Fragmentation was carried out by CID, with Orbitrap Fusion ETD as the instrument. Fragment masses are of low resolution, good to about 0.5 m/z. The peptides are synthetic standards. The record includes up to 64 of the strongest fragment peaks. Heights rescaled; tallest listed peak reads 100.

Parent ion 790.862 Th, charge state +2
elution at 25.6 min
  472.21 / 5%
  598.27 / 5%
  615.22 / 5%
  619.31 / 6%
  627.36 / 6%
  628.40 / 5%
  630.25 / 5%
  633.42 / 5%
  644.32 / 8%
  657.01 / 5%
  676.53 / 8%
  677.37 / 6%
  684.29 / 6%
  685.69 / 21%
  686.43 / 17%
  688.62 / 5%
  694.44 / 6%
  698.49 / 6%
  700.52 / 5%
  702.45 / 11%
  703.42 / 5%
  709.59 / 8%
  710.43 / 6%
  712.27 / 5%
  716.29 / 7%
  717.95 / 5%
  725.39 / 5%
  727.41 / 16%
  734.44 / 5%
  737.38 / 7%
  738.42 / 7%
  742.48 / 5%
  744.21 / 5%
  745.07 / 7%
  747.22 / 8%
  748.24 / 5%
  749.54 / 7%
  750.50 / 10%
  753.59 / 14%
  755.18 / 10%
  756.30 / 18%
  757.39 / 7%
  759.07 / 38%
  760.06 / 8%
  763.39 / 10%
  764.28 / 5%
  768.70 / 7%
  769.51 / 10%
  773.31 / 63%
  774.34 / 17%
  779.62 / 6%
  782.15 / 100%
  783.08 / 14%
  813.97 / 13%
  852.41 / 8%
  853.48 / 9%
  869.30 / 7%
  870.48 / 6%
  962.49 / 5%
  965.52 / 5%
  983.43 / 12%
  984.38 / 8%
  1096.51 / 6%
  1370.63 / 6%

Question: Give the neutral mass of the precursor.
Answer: (m/z − 1.00728) × 2 = 1579.709 Da.

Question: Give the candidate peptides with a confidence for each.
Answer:
1. YSAYLNIHM(+15.99)GTHTG	99%

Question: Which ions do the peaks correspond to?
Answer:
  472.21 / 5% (y5)
  598.27 / 5% (b5)
  615.22 / 5% (n/a)
  619.31 / 6% (y6)
  627.36 / 6% (n/a)
  628.40 / 5% (n/a)
  630.25 / 5% (n/a)
  633.42 / 5% (n/a)
  644.32 / 8% (n/a)
  657.01 / 5% (n/a)
  676.53 / 8% (n/a)
  677.37 / 6% (n/a)
  684.29 / 6% (a6)
  685.69 / 21% (n/a)
  686.43 / 17% (n/a)
  688.62 / 5% (n/a)
  694.44 / 6% (b6-H2O)
  698.49 / 6% (n/a)
  700.52 / 5% (n/a)
  702.45 / 11% (n/a)
  703.42 / 5% (n/a)
  709.59 / 8% (y13²⁺)
  710.43 / 6% (n/a)
  712.27 / 5% (b6)
  716.29 / 7% (n/a)
  717.95 / 5% (n/a)
  725.39 / 5% (n/a)
  727.41 / 16% (n/a)
  734.44 / 5% (n/a)
  737.38 / 7% (n/a)
  738.42 / 7% (n/a)
  742.48 / 5% (n/a)
  744.21 / 5% (n/a)
  745.07 / 7% (n/a)
  747.22 / 8% (n/a)
  748.24 / 5% (n/a)
  749.54 / 7% (n/a)
  750.50 / 10% (n/a)
  753.59 / 14% (b13²⁺)
  755.18 / 10% (n/a)
  756.30 / 18% (y7)
  757.39 / 7% (y7+i)
  759.07 / 38% (n/a)
  760.06 / 8% (n/a)
  763.39 / 10% (n/a)
  764.28 / 5% (n/a)
  768.70 / 7% (n/a)
  769.51 / 10% (n/a)
  773.31 / 63% (n/a)
  774.34 / 17% (n/a)
  779.62 / 6% (n/a)
  782.15 / 100% (p-H2O²⁺)
  783.08 / 14% (n/a)
  813.97 / 13% (n/a)
  852.41 / 8% (n/a)
  853.48 / 9% (n/a)
  869.30 / 7% (y8)
  870.48 / 6% (n/a)
  962.49 / 5% (b8)
  965.52 / 5% (y9-H2O)
  983.43 / 12% (y9)
  984.38 / 8% (y9+i)
  1096.51 / 6% (y10)
  1370.63 / 6% (n/a)

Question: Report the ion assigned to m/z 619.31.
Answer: The identity of the m/z 619.31 peak is y6: the last 6 residues (MGTHTG), charge 1+.